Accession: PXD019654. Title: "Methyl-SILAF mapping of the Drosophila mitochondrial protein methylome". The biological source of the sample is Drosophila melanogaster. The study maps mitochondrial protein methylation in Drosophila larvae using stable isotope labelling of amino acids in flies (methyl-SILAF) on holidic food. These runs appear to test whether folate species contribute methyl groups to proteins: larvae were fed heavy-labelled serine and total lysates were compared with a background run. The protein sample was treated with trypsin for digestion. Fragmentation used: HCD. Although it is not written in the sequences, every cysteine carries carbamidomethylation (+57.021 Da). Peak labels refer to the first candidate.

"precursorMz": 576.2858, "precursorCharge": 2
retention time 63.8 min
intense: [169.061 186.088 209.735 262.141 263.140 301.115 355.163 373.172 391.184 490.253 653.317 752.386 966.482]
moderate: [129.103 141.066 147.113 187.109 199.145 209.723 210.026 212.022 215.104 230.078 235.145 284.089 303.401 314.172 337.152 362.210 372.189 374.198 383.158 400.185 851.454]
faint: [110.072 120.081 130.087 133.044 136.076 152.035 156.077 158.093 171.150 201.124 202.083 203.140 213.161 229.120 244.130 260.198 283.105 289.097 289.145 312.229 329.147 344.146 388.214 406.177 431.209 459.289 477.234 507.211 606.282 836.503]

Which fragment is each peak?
[(147.11, "y_1 +K"), (262.14, "y_2 +D"), (391.18, "y_3 +E"), (490.25, "y_4 +V"), (653.32, "y_5 +Y"), (752.39, "y_6 +V"), (851.45, "y_7 +V"), (966.48, "y_8 +D"), (186.09, "b_2 +AN"), (301.12, "b_3 +D"), (400.19, "b_4 +V"), (129.10, "y_1-H2O"), (130.09, "y_1-NH3"), (244.13, "y_2-H2O"), (373.17, "y_3-H2O"), (169.06, "b_2-NH3"), (283.11, "b_3-H2O"), (284.09, "b_3-NH3"), (383.16, "b_4-NH3"), (158.09, "a_2"), (372.19, "a_4"), (171.15, "int VV-CO"), (187.11, "int DV-CO"), (199.15, "int VV"), (201.12, "int VE-CO"), (202.08, "int ND-CO"), (215.10, "int DV"), (229.12, "int VE"), (230.08, "int ND"), (235.15, "int VY-CO"), (263.14, "int VY"), (314.17, "int DVV"), (329.15, "int NDV"), (344.15, "int VED"), (362.21, "int VVY"), (477.23, "int DVVY"), (507.21, "int YVED"), (136.08, "immonium Y")]

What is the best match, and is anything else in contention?
ANDVVYVEDK
Match confidence: firm
Other possibilities: none in contention